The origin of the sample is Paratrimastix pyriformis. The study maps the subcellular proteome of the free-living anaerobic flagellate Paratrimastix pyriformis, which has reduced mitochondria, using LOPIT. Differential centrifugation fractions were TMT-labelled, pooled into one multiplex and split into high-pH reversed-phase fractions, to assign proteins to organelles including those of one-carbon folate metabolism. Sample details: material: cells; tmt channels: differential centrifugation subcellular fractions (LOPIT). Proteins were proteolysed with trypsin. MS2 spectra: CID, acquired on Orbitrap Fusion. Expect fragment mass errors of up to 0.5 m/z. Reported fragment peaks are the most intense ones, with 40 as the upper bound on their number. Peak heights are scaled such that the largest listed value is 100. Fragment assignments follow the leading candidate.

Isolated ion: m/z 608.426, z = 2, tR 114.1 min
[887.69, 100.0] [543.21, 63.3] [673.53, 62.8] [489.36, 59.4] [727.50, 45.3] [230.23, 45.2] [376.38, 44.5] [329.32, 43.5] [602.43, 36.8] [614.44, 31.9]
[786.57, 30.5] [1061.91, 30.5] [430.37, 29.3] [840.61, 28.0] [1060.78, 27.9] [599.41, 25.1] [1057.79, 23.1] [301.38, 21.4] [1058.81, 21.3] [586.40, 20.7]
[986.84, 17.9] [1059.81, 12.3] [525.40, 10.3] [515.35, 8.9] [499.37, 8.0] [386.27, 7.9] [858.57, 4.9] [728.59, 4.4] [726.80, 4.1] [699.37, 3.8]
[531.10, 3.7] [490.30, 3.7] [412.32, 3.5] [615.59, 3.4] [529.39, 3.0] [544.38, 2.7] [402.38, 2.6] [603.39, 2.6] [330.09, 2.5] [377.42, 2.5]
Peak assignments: 376.38 y1 +K(tmt), 489.36 y2 +L, 602.43 y3 +I, 673.53 y4 +A, 786.57 y5 +L, 887.69 y6 +T, 329.32 b1 +(tmt)-V, 430.37 b2 +T, 543.21 b3 +L, 614.44 b4 +A, 727.50 b5 +I, 840.61 b6 +L, 412.32 b2-H2O, 525.40 b3-H2O, 301.38 a1, 402.38 a2, 515.35 a3, 586.40 a4, 599.41 prec-H2O++, 377.42 y1 isotope, 490.30 y2 isotope, 544.38 b3 isotope, 603.39 y3 isotope, 615.59 b4 isotope, 728.59 b5 isotope
Ranking: {"(tmt)-VTLAILK(tmt)": "50%", "(tmt)-VTLALLK(tmt)": "50%"}
I/L variants: identical fragment masses.